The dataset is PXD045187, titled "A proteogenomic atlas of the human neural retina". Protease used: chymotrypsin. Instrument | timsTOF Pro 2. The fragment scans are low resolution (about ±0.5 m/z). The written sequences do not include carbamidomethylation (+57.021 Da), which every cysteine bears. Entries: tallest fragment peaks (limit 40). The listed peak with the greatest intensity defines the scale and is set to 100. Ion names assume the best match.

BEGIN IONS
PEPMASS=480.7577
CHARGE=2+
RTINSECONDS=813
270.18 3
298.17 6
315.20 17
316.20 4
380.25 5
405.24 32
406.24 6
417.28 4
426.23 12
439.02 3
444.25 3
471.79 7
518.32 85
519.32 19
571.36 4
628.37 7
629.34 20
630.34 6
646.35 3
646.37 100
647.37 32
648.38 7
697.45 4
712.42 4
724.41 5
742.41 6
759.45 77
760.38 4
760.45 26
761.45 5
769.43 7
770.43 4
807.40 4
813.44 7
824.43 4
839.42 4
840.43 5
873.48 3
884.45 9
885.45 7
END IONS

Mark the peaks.
405.24 y3 | 518.32 y4 | 646.37 y5 | 759.45 y6 | 380.25 y6++ | 873.48 y7 | 315.20 b3 | 712.42 b6 | 628.37 y5-H2O | 629.34 y5-NH3 | 742.41 y6-NH3 | 298.17 b3-NH3 | 426.23 b4-NH3 | 824.43 b7-NH3 | 813.44 a7 | 471.79 prec-H2O++ | 406.24 y3 13C | 519.32 y4 13C | 630.34 y5-NH3 13C | 647.37 y5 13C | 760.38 y6 13C

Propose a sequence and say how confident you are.
SNLQIRET (prob. 99%)

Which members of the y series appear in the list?
y3, y4, y5, y6 and y7.

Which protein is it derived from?
Glial fibrillary acidic protein (GFAP, P14136), residues 385 to 392.

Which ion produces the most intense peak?
Assignment for m/z 646.37: y5, i.e. the last 5 residues (QIRET), charge 1+.